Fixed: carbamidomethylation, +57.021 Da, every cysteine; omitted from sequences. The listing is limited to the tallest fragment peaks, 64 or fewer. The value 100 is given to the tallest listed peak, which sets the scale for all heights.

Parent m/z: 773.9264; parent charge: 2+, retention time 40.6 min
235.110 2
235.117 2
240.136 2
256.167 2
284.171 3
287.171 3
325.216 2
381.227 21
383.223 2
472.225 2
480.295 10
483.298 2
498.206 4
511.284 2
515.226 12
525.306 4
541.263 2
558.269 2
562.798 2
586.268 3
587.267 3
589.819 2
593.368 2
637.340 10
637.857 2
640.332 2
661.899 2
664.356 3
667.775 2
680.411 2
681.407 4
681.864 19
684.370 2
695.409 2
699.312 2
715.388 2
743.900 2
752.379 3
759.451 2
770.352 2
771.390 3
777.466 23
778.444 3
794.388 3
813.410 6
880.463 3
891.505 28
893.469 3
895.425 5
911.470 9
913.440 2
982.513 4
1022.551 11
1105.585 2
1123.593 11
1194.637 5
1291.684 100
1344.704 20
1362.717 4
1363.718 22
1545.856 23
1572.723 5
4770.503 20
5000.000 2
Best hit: AIAPATMNPSIVPHK
Est. probability: 0.99
Lower-ranked matches: nothing close
Modifications: none; Chemical formula: C69H115N19O19S; Monoisotopic mass: 1545.8337 Da; Error: +2.9 ppm; Matched intensity: 63%; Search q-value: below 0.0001; Neutral mass: 1545.838 Da; Order not shown by the fragments: A1-I2, S10-I11, H14-K15
Identified fragments:
235.110 2 unknown
235.117 2 unknown
240.136 2 int. APA
256.167 2 b3
284.171 3 y2
287.171 3 unknown
325.216 2 unknown
381.227 21 y3
383.223 2 unknown
472.225 2 unknown
480.295 10 y4
483.298 2 unknown
498.206 4 unknown
511.284 2 unknown
515.226 12 int. PATMN
525.306 4 b6
541.263 2 unknown
558.269 2 unknown
562.798 2 unknown
586.268 3 unknown
587.267 3 unknown
589.819 2 unknown
593.368 2 unknown
637.340 10 y12-H2O(2+)
637.857 2 unknown
640.332 2 unknown
661.899 2 unknown
664.356 3 unknown
667.775 2 unknown
680.411 2 y6
681.407 4 unknown
681.864 19 y13(2+)
684.370 2 unknown
695.409 2 unknown
699.312 2 unknown
715.388 2 unknown
743.900 2 unknown
752.379 3 b8-H2O
759.451 2 y7-H2O
770.352 2 unknown
771.390 3 unknown
777.466 23 y7
778.444 3 unknown
794.388 3 unknown
813.410 6 unknown
880.463 3 unknown
891.505 28 y8
893.469 3 unknown
895.425 5 unknown
911.470 9 unknown
913.440 2 unknown
982.513 4 unknown
1022.551 11 y9
1105.585 2 y10-H2O
1123.593 11 y10
1194.637 5 y11
1291.684 100 y12
1344.704 20 y13-H2O
1362.717 4 y13
1363.718 22 unknown
1545.856 23 unknown
1572.723 5 unknown
4770.503 20 unknown
5000.000 2 unknown

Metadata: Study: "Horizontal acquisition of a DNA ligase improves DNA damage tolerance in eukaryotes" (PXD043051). The sample material stems from Adineta vaga. Sample details: material: whole animal soluble protein extract. Digest: trypsin. Instrument: timsTOF Pro.